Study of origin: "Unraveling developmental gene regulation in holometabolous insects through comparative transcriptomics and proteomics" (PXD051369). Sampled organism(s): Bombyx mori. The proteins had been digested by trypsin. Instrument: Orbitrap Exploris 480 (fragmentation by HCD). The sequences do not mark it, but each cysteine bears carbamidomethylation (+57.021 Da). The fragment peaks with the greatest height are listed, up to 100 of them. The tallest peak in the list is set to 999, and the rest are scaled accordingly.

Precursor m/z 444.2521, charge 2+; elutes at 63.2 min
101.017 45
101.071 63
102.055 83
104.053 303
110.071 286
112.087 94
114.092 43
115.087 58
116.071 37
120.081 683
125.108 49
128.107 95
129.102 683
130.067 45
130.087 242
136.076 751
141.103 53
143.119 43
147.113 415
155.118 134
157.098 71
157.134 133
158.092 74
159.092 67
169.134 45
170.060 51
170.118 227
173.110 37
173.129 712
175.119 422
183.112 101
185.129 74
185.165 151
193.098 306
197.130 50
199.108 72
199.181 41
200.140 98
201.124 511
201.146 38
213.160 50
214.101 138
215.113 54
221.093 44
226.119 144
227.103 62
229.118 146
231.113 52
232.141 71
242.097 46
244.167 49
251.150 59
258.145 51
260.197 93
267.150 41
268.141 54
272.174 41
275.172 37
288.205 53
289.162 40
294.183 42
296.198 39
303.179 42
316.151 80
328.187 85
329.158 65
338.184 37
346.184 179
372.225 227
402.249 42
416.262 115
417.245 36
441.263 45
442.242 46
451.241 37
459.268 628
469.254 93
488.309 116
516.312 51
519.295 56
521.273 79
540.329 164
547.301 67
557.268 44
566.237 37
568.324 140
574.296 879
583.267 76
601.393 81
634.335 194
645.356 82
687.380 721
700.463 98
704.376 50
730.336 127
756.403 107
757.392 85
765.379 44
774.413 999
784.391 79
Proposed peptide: LSLDINGR, probability 0.99
Chemical formula: C37H66N12O13
Calculated mass: 886.4872 Da
Precursor mass error: +2.7 ppm
Matched intensity: 39%
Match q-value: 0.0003
Source protein: Laminin subunit alpha (A0A8R2LYW9)
Location: 346-353
Measured neutral mass: 886.490 Da
Labelled peaks:
* 112.087 = immonium R-NH3
* 158.092 = y1-NH3+
* 173.129 = a2+
* 175.119 = y1+
* 183.112 = b2-H2O+
* 201.124 = b2+
* 215.113 = y2-NH3+
* 232.141 = y2+
* 296.198 = b3-H2O+
* 316.151 = internal-SLD
* 329.158 = y3-NH3+
* 346.184 = y3+
* 442.242 = y4-NH3+
* 459.268 = y4+
* 557.268 = y5-NH3+
* 574.296 = y5+
* 687.380 = y6+
* 756.403 = y7-H2O+
* 757.392 = y7-NH3+
* 774.413 = y7+